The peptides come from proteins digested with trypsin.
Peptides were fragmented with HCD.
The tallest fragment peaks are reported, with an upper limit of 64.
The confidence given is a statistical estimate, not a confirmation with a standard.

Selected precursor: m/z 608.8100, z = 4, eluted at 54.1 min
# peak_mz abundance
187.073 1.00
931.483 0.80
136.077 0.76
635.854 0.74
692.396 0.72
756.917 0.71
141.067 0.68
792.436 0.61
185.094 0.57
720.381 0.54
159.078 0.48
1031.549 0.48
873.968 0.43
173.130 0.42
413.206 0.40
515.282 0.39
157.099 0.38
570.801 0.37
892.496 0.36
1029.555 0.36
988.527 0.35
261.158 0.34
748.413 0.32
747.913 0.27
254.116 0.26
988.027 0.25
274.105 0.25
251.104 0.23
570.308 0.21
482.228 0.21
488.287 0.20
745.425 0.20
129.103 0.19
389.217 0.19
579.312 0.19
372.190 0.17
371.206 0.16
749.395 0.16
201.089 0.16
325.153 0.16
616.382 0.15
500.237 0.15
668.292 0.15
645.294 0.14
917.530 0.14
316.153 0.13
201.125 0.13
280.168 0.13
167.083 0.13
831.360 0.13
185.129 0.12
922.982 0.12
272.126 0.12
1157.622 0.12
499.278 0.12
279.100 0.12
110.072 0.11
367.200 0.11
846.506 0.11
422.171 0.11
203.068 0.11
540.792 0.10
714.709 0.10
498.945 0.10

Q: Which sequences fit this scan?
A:
- ADSPSIDYAELLQHFEKVQNK | firm

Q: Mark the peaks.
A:
* 261.158 = y2
* 389.217 = y3
* 488.287 = y4
* 616.382 = y5
* 745.425 = y6
* 892.496 = y7
* 1029.555 = y8
* 515.282 = y8^2+
* 1157.622 = y9
* 579.312 = y9^2+
* 635.854 = y10^2+
* 692.396 = y11^2+
* 756.917 = y12^2+
* 792.436 = y13^2+
* 873.968 = y14^2+
* 931.483 = y15^2+
* 988.027 = y16^2+
* 1031.549 = y17^2+
* 720.381 = y18^3+
* 749.395 = y19^3+
* 187.073 = b2
* 274.105 = b3
* 129.103 = y1-H2O
* 371.206 = y3-H2O
* 372.190 = y3-NH3
* 570.308 = y9-H2O^2+
* 570.801 = y9-NH3^2+
* 747.913 = y12-H2O^2+
* 668.292 = b7-H2O
* 831.360 = b8-H2O
* 159.078 = a2
* 157.099 = int SP-CO
* 167.083 = int SP-H2O
* 173.130 = int SI-CO
* 185.094 = int SP
* 201.089 = int AE
* 201.125 = int SI
* 203.068 = int DS
* 251.104 = int DY-CO
* 254.116 = int SPS-H2O
* 272.126 = int SPS
* 279.100 = int DY
* 316.153 = int SID
* 413.206 = int PSID
* 110.072 = immonium H
* 136.077 = immonium Y
* 748.413 = y12-H2O^2+ 13C
* 988.527 = y16^2+ 13C